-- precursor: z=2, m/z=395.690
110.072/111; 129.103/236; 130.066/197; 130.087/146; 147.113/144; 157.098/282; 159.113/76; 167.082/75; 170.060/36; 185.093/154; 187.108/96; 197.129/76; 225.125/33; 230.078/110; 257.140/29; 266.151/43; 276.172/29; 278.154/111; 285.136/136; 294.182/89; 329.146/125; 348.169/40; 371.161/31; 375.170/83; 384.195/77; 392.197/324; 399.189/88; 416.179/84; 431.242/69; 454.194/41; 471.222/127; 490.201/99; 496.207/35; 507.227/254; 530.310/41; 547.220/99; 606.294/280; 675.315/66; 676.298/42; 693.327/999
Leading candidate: PSVDNMK (confidence 90%)
PTMs: none
Formula: C32H55N9O12S
Theoretical neutral mass: 789.3691 Da
Explained intensity: 76%
Source protein: VIP36-like protein (LMAN2L, Q9H0V9)
Location: 292-298
Neutral mass: 789.365 Da
Residues whose order the peaks leave open: none
Peak identities:
110.072/111 (?); 129.103/236 (y1-H2O); 130.066/197 (?); 130.087/146 (y1-NH3); 147.113/144 (y1); 157.098/282 (a2); 159.113/76 (internal SV-CO); 167.082/75 (b2-H2O); 170.060/36 (?); 185.093/154 (b2); 187.108/96 (internal SV); 197.129/76 (?); 225.125/33 (?); 230.078/110 (internal DN); 257.140/29 (?); 266.151/43 (b3-H2O); 276.172/29 (?); 278.154/111 (y2); 285.136/136 (?); 294.182/89 (?); 329.146/125 (internal VDN); 348.169/40 (?); 371.161/31 (?); 375.170/83 (y3-NH3); 384.195/77 (?); 392.197/324 (y3); 399.189/88 (b4); 416.179/84 (internal SVDN); 431.242/69 (?); 454.194/41 (?); 471.222/127 (?); 490.201/99 (y4-NH3); 496.207/35 (b5-NH3); 507.227/254 (y4); 530.310/41 (?); 547.220/99 (?); 606.294/280 (y5); 675.315/66 (y6-H2O); 676.298/42 (y6-NH3); 693.327/999 (y6)

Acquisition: Material from Homo sapiens was analysed. The peptide ions were fragmented by HCD.